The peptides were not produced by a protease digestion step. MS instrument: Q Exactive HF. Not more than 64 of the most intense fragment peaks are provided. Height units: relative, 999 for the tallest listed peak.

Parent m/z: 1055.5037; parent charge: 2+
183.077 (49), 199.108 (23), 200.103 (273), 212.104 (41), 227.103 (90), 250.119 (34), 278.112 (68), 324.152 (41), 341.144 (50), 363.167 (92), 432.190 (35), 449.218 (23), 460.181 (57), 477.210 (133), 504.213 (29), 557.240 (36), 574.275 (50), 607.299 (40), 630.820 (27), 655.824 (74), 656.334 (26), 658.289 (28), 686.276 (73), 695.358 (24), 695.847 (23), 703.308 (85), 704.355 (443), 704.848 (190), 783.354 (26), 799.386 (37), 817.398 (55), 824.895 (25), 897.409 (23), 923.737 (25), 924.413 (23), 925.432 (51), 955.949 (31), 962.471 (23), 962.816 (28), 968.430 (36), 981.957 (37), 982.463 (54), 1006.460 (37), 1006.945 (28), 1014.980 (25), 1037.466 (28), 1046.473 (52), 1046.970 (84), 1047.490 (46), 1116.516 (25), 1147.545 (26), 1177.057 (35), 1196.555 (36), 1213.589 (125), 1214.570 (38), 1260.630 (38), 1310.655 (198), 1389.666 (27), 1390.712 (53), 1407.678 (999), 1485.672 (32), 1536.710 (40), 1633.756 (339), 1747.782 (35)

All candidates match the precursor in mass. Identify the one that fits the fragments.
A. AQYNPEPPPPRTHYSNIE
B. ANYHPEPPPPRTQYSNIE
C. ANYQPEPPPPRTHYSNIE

A, namely AQYNPEPPPPRTHYSNIE.

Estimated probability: 99%
Assignments: y10 (1213.589), y10^2 (607.299), y11 (1310.655), y11^2 (655.824), y12 (1407.678), y12^2 (704.355), y14^2 (817.398), y16^2 (955.949), b2 (200.103), b3 (363.167), b4 (477.210), b6 (703.308), b8 (897.409), b14^2 (824.895), b16^2 (925.432), b17^2 (981.957), y10-NH3 (1196.555), y12-H2O (1389.666), y12-H2O^2 (695.358), y12-NH3^2 (695.847), b2-NH3 (183.077), b4-NH3 (460.181), b5-NH3 (557.240), b6-NH3 (686.276), precursor-NH3^2 (1046.970), internal-PE-CO (199.108), internal-NP (212.104), internal-PE (227.103), internal-YN-CO (250.119), internal-YN (278.112), internal-PEP (324.152), internal-NPE (341.144), b17^2+i (982.463)